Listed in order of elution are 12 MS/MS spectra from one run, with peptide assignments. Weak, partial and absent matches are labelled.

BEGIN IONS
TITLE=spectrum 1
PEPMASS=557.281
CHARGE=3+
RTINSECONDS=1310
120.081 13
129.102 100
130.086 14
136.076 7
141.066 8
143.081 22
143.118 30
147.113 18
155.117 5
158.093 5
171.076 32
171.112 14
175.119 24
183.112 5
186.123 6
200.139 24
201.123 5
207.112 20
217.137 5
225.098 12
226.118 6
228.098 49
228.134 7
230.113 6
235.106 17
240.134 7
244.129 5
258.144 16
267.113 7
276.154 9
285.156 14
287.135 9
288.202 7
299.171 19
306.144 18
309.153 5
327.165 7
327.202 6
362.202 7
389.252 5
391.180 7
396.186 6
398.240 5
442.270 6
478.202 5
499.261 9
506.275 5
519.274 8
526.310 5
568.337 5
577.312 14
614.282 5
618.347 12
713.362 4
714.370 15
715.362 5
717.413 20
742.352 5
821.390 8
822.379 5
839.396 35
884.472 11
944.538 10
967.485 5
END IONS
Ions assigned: 147.11 y(1) | 362.20 y(3) | 499.26 y(4) | 614.28 y(5) | 742.35 y(6) | 839.40 y(7) | 967.49 y(8) | 171.08 b(2) | 228.10 b(3) | 327.17 b(4) | 129.10 y(1)-H2O | 130.09 y(1)-NH3 | 258.14 y(2)-NH3 | 821.39 y(7)-H2O | 822.38 y(7)-NH3 | 713.36 y(13)-NH3^2+ | 309.15 b(4)-H2O | 396.19 b(5)-H2O | 143.08 a(2) | 299.17 a(4) | 226.12 int. GVS-H2O | 244.13 int. GVS | 306.14 int. SFA | 478.20 int. PQDH | 120.08 imm. F
Shortlist:
- [Delta:H(2)C(2)]-SGGVSFAAKPQDHSQK 85%

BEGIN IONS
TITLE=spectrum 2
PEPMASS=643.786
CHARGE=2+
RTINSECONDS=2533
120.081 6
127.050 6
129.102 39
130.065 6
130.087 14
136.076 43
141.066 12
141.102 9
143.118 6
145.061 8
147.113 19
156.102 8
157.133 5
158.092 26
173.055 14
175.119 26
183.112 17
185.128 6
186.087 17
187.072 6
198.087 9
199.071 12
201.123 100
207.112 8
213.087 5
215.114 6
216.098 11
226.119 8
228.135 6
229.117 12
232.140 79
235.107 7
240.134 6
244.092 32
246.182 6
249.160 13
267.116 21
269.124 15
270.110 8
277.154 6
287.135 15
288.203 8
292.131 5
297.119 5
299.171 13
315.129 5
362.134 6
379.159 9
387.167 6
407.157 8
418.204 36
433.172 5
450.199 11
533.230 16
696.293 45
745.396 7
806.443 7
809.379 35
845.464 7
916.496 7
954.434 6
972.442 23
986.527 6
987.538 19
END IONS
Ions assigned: 175.12 y(1) | 232.14 y(2) | 418.20 y(4) | 533.23 y(5) | 696.29 y(6) | 809.38 y(7) | 972.44 y(8) | 187.07 b(2) | 244.09 b(3) | 315.13 b(4) | 158.09 y(1)-NH3 | 215.11 y(2)-NH3 | 954.43 y(8)-H2O | 297.12 b(4)-H2O | 216.10 a(3) | 287.14 a(4) | 145.06 int. N[Deamidated]G-CO | 173.06 int. N[Deamidated]G | 207.11 int. AY-CO | 235.11 int. AY | 249.16 int. YI-CO | 277.15 int. YI | 292.13 int. GAY | 407.16 int. N[Deamidated]GAY | 136.08 imm. Y
Shortlist:
- AN[Deamidated]GAYIYDADGR 98%
Molecular formula: C55H79N15O21

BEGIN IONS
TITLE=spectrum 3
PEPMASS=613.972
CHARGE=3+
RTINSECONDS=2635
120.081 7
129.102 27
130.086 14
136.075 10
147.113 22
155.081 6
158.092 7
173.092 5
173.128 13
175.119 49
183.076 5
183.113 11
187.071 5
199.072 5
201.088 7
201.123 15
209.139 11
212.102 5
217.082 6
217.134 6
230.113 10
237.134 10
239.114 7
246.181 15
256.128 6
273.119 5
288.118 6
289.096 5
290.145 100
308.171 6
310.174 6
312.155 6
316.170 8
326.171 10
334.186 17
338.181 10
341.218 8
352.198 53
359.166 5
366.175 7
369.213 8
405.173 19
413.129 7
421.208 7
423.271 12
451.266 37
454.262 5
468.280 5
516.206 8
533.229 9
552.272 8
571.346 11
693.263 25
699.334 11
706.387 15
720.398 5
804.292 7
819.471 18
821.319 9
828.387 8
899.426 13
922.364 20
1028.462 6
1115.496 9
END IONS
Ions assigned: 175.12 y(1) | 290.15 y(2) | 405.17 y(3) | 533.23 y(4) | 693.26 y(5) | 821.32 y(6) | 922.36 y(7) | 352.20 b(3) | 451.27 b(4) | 706.39 b(7) | 819.47 b(8) | 158.09 y(1)-NH3 | 273.12 y(2)-NH3 | 516.21 y(4)-NH3 | 804.29 y(6)-NH3 | 334.19 b(3)-H2O | 217.13 b(4)-H2O^2+ | 423.27 a(4) | 173.13 int. VT-CO | 183.11 int. VT-H2O | 201.12 int. VT | 209.14 int. HV-CO | 212.10 int. TQ-H2O | 230.11 int. TQ | 237.13 int. HV | 239.11 int. TH | 256.13 int. PTG | 289.10 int. QC[Carbamidomethyl] | 338.18 int. THV | 369.21 int. PTGL | 468.28 int. PTGLV
Shortlist:
- ITHVPTGLVTQC[Carbamidomethyl]QN[Deamidated]DR 99%
Molecular formula: C76H126N24O27S

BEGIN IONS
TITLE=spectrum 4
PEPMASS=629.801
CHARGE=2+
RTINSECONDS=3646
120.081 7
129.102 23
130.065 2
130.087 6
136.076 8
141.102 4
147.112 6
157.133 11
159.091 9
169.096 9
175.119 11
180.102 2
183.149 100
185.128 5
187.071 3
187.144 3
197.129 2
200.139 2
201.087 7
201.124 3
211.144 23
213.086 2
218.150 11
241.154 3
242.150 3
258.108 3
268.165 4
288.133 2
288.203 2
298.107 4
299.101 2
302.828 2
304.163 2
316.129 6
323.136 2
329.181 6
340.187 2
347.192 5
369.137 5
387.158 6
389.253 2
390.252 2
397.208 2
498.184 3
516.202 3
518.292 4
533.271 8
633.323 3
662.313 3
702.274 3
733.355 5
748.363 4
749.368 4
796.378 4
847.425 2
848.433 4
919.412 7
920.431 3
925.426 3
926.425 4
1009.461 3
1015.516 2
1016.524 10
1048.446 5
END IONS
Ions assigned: 147.11 y(1) | 218.15 y(2) | 347.19 y(3) | 533.27 y(4) | 662.31 y(5) | 733.36 y(6) | 919.41 y(8) | 1048.45 y(9) | 211.14 b(2) | 340.19 b(3) | 397.21 b(4) | 129.10 y(1)-H2O | 130.09 y(1)-NH3 | 200.14 y(2)-H2O | 201.12 y(2)-NH3 | 329.18 y(3)-H2O | 183.15 a(2) | 187.07 int. EG | 201.09 int. EA | 258.11 int. GEA | 288.13 int. EW-CO | 316.13 int. EW | 159.09 imm. W
Shortlist:
- [Delta:H(2)C(2)]-ALEGEAEWEAK 85%

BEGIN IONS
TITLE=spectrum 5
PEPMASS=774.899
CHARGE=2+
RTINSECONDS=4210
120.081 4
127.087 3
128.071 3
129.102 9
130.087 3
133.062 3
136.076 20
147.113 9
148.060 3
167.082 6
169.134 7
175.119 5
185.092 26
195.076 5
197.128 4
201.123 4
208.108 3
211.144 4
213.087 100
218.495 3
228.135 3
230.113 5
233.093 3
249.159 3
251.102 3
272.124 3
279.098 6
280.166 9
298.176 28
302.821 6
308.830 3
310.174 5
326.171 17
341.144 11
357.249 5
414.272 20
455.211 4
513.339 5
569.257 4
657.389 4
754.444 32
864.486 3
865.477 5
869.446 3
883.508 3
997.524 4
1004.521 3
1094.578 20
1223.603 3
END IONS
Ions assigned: 147.11 y(1) | 357.25 y(3) | 414.27 y(4) | 513.34 y(5) | 657.39 y(7) | 754.44 y(8) | 997.52 y(10) | 1094.58 y(11) | 213.09 b(2) | 326.17 b(3) | 455.21 b(4) | 129.10 y(1)-H2O | 130.09 y(1)-NH3 | 864.49 y(9)-H2O | 865.48 y(9)-NH3 | 195.08 b(2)-H2O | 128.07 a(1) | 185.09 a(2) | 298.18 a(3) | 211.14 int. PI | 341.14 int. PDQ
Shortlist:
- [Delta:H(2)C(2)]-EGIEPDQPGSVGPIK 90%

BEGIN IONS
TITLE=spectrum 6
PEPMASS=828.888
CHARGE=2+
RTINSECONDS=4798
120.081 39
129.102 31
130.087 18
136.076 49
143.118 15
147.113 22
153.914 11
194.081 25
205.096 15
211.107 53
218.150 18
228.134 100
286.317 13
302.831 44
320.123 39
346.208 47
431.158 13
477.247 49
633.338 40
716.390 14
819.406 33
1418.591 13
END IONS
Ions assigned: 147.11 y(1) | 218.15 y(2) | 346.21 y(4) | 477.25 y(5) | 633.34 y(7) | 819.41 y(9) | 228.13 b(2) | 129.10 y(1)-H2O | 130.09 y(1)-NH3 | 211.11 b(2)-NH3 | 205.10 int. FG | 320.12 int. FGD | 120.08 imm. F | 136.08 imm. Y
Shortlist:
- VQFGDYQAN[Deamidated]GVMGAAK 85%
Molecular formula: C72H109N19O24S

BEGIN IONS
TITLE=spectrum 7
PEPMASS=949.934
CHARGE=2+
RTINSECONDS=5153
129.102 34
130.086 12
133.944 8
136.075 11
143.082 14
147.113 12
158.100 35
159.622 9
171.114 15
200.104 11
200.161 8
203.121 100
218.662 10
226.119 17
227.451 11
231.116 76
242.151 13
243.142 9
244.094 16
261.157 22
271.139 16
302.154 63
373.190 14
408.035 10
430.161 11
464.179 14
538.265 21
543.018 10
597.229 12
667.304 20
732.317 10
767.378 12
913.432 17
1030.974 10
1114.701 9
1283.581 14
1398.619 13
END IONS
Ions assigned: 147.11 y(1) | 261.16 y(2) | 538.27 y(4) | 667.30 y(5) | 913.43 y(7) | 1283.58 y(11) | 1398.62 y(12) | 231.12 b(2) | 302.15 b(3) | 373.19 b(4) | 129.10 y(1)-H2O | 130.09 y(1)-NH3 | 203.12 a(2) | 143.08 int. AA | 171.11 int. VA | 200.10 int. AQ | 242.15 int. VAA | 244.09 int. QN[Deamidated] | 271.14 int. AAQ | 136.08 imm. Y
Shortlist:
- MVAAQN[Deamidated]GPTDFVENYNK 90%
Molecular formula: C82H123N21O29S

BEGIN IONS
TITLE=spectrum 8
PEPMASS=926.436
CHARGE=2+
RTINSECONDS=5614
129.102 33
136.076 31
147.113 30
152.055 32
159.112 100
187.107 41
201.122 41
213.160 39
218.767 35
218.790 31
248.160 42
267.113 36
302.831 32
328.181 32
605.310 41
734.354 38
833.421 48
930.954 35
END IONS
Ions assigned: 147.11 y(1) | 248.16 y(2) | 605.31 y(5) | 734.35 y(6) | 833.42 y(7) | 187.11 b(2) | 129.10 y(1)-H2O | 159.11 a(2) | 201.12 int. SI | 213.16 int. IV
Shortlist:
- SVGN[Deamidated]GAMSNSIVEIEDTK 80%
- SVGNGAMSN[Deamidated]SIVEIEDTK 10%

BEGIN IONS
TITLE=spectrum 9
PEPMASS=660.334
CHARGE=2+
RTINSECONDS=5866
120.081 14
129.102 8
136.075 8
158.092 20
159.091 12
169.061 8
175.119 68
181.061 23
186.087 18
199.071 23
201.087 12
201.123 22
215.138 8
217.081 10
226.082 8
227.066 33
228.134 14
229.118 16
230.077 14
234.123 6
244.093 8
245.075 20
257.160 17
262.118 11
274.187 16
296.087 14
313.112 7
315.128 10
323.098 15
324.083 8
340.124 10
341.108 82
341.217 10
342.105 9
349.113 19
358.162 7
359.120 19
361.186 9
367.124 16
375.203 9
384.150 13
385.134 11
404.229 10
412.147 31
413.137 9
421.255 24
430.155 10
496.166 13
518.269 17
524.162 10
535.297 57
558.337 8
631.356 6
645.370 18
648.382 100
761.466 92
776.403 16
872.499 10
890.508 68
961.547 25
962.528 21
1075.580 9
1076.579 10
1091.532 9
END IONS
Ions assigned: 175.12 y(1) | 274.19 y(2) | 421.26 y(3) | 535.30 y(4) | 648.38 y(5) | 761.47 y(6) | 890.51 y(7) | 961.55 y(8) | 1076.58 y(9) | 244.09 b(2) | 359.12 b(3) | 430.16 b(4) | 158.09 y(1)-NH3 | 257.16 y(2)-NH3 | 404.23 y(3)-NH3 | 518.27 y(4)-NH3 | 631.36 y(5)-NH3 | 872.50 y(7)-H2O | 226.08 b(2)-H2O | 227.07 b(2)-NH3 | 341.11 b(3)-H2O | 412.15 b(4)-H2O | 201.09 int. AE | 228.13 int. IN | 230.08 int. NN[Deamidated] | 234.12 int. NF-CO | 262.12 int. NF | 341.22 int. IIN | 361.19 int. NFV | 375.20 int. INF | 120.08 imm. F
Shortlist:
- ENN[Deamidated]AEIINFVR 70%
- EN[Deamidated]NAEIINFVR 30%
The doubt is over which residue is modified.

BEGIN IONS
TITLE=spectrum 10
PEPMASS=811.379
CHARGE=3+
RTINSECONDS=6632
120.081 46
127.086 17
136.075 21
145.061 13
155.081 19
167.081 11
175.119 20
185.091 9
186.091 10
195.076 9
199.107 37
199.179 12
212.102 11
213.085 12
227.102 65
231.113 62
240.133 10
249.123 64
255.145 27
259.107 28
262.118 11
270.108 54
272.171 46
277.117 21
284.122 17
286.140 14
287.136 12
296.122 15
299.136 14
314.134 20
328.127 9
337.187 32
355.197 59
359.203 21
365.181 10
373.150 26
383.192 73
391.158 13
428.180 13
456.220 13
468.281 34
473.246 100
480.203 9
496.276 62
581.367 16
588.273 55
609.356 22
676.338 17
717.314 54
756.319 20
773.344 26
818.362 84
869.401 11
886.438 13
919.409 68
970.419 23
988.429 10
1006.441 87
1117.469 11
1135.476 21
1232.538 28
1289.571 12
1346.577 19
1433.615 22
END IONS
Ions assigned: 175.12 y(1) | 272.17 y(2) | 359.20 y(3) | 473.25 y(4) | 588.27 y(5) | 717.31 y(6) | 818.36 y(7) | 919.41 y(8) | 1006.44 y(9) | 1135.48 y(10) | 1232.54 y(11) | 1346.58 y(13) | 1433.62 y(14) | 277.12 b(2) | 391.16 b(3) | 773.34 b(7) | 255.15 y(2)-NH3 | 456.22 y(4)-NH3 | 988.43 y(9)-H2O | 1117.47 y(10)-H2O | 259.11 b(2)-H2O | 373.15 b(3)-H2O | 756.32 b(7)-NH3 | 869.40 b(8)-NH3 | 249.12 a(2) | 127.09 int. GP-CO | 145.06 int. SG | 155.08 int. GP | 167.08 int. SP-H2O | 185.09 int. SP | 199.11 int. PE-CO | 212.10 int. NP | 213.09 int. PN[Deamidated] | 227.10 int. PE | 262.12 int. FN | 270.11 int. PN[Deamidated]G | 284.12 int. GPE | 286.14 int. N[Deamidated]GI | 296.12 int. PES-H2O | 299.14 int. NSP | 314.13 int. PES | 383.19 int. PN[Deamidated]GI | 496.28 int. PN[Deamidated]GII | 609.36 int. PN[Deamidated]GIIL | 120.08 imm. F
Shortlist:
- EFNPN[Deamidated]GIILSGGPESTTEDNSPR 95%
Molecular formula: C102H158N28O41

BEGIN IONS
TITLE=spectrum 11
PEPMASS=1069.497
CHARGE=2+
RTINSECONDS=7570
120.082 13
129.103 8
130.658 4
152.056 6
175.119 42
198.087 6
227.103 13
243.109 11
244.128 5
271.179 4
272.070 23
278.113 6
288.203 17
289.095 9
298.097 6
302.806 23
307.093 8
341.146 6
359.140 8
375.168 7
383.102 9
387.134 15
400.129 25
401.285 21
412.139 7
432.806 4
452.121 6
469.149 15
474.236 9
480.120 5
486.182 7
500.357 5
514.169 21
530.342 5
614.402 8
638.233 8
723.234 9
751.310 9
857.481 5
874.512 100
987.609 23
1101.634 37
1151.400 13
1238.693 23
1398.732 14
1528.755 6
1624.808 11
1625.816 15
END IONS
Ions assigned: 175.12 y(1) | 288.20 y(2) | 401.29 y(3) | 500.36 y(4) | 614.40 y(5) | 874.51 y(7) | 987.61 y(8) | 1101.63 y(9) | 1238.69 y(10) | 1398.73 y(11) | 1624.81 y(13) | 289.10 b(2) | 400.13 b(3) | 514.17 b(4) | 1151.40 b(9) | 271.18 y(2)-NH3 | 857.48 y(7)-NH3 | 272.07 b(2)-NH3 | 383.10 b(3)-NH3 | 723.23 b(6)-NH3 | 227.10 int. PE | 278.11 int. YN | 298.10 int. C[Carbamidomethyl]H | 341.15 int. NPE | 375.17 int. PYN | 387.13 int. PEC[Carbamidomethyl] | 412.14 int. C[Carbamidomethyl]HN | 474.24 int. PYNV | 638.23 int. PEC[Carbamidomethyl]HN | 1625.82 y(13) isotope
Shortlist:
- C[Carbamidomethyl]QQ[Ammonia-loss]NPEC[Carbamidomethyl]HNLPYNVLLR 55%
- C[Carbamidomethyl]Q[Ammonia-loss]QNPEC[Carbamidomethyl]HNLPYNVLLR 15%
The doubt is over which residue is modified.

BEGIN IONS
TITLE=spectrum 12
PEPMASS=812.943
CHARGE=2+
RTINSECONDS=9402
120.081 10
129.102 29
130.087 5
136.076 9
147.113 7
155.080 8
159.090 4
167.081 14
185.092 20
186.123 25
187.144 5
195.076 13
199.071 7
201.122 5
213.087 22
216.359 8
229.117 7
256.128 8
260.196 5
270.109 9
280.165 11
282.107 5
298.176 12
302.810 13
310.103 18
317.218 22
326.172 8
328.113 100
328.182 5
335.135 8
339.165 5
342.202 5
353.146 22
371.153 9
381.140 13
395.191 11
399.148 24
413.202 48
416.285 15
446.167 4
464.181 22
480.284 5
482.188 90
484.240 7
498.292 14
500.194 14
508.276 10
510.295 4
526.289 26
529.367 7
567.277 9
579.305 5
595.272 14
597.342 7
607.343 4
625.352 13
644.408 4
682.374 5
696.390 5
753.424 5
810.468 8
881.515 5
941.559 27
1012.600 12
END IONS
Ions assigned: 260.20 y(2) | 317.22 y(3) | 416.29 y(4) | 529.37 y(5) | 644.41 y(6) | 941.56 y(9) | 1012.60 y(10) | 213.09 b(2) | 328.11 b(3) | 399.15 b(4) | 500.19 b(5) | 498.29 y(10)-NH3^2+ | 195.08 b(2)-H2O | 310.10 b(3)-H2O | 381.14 b(4)-H2O | 482.19 b(5)-H2O | 595.27 b(6)-H2O | 185.09 a(2) | 371.15 a(4) | 186.12 int. GK | 201.12 int. SL | 229.12 int. LD | 256.13 int. APS | 280.17 int. PSL-H2O | 298.18 int. PSL | 342.20 int. LDL | 413.20 int. PSLD | 526.29 int. PSLDL | 625.35 int. PSLDLV
Shortlist:
- [Delta:H(2)C(2)]-EGDATLAPSLDLVGKI 85%

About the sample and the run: Species listed for the study: Candida albicans and Proteus mirabilis HI4320. The sample: strain: HI4320; medium: KBM cell culture medium; treatment: none (unconditioned medium); time: 5 h. Peptides were generated by digestion with trypsin. The experiment used Q Exactive HF as its mass spectrometer.